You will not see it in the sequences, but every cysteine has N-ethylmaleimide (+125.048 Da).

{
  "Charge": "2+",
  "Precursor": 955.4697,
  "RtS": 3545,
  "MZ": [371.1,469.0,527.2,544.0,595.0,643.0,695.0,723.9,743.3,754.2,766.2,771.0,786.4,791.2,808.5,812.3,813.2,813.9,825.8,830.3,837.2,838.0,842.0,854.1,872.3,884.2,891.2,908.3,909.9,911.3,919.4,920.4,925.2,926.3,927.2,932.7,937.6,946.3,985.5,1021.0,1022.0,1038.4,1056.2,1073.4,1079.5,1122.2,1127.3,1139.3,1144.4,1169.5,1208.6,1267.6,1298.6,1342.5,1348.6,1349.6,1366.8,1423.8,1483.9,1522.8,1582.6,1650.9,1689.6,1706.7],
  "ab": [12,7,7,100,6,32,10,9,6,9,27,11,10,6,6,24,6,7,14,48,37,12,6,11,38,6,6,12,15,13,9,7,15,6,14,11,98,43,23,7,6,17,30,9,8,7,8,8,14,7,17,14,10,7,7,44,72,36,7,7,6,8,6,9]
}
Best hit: QMQVSQEEIANTTFVGK
P(correct): 0.99
Mods: none
Calculated mass: 1908.9251 Da
Precursor error: -0.1 ppm
Intensity explained: 24%
Bonds covered: 8 of 16
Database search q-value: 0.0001
Observed mass: 1908.925 Da
Order not shown by the fragments: Q1-M2, S5-Q6, E8-I9, N11-V15, G16-K17
Fragment matches:
- b3-NH3+, 371.1
- b4-H2O+, 469.0
- y7+, 766.2
- y15++, 825.8
- y8+, 837.2
- p-H2O++, 946.3
- b9+, 1073.4
- y10+, 1079.5
- b10+, 1144.4
- y11+, 1208.6
- b12-NH3+, 1342.5
- y13+, 1423.8
- y14+, 1522.8
- y15+, 1650.9
- b15-NH3+, 1689.6
- b15+, 1706.7

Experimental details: Enzymatic digestion was performed using trypsin. For these measurements the instrument was Orbitrap Fusion Lumos and fragmentation was done by CID. Fragment tolerance: 0.5 m/z.